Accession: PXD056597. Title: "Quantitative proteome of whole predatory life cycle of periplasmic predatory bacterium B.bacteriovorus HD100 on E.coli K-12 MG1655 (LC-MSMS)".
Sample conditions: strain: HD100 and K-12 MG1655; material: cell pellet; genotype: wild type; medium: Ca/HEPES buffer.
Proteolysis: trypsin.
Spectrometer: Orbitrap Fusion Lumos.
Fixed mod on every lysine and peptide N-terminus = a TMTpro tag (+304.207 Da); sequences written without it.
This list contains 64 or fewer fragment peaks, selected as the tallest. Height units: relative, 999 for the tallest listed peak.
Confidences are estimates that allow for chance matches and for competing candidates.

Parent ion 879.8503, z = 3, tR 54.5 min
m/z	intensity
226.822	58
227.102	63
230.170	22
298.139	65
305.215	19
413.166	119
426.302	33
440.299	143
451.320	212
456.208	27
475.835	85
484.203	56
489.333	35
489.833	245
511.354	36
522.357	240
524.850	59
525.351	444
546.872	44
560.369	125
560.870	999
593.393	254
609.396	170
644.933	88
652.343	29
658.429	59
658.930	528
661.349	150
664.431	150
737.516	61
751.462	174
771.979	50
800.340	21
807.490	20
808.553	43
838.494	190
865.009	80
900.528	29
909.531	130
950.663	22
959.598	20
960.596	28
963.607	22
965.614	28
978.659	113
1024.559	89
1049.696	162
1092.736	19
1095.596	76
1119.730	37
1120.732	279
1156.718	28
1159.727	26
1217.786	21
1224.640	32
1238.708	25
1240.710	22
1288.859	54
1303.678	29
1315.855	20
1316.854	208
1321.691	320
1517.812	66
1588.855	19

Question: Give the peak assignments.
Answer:
y1	451.320
y2	522.357
y3	593.393
y4	664.431
y5	751.462
y6	838.494
y7	909.531
y8	1024.559
y9	1095.596
y10	1224.640
y11	1321.691
y11++	661.349
y13	1517.812
y14	1588.855
b1	737.516
b2	808.553
b3++	440.299
b4	978.659
b4++	489.833
b5	1049.696
b5++	525.351
b6	1120.732
b6++	560.870
b7	1217.786
b7++	609.396
b8	1316.854
b8++	658.930
b10++	771.979
b11++	807.490
b12++	865.009
b13++	900.528
y11-H2O	1303.678
y11-H2O++	652.343
a4	950.663
a6	1092.736
a8	1288.859
int. PE	227.102
int. PEA	298.139
int. PEAD	413.166
int. PEADA	484.203
tag ion	305.215

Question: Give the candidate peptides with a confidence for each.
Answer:
1. KAAVAAPVPEADASSAAAK (99%)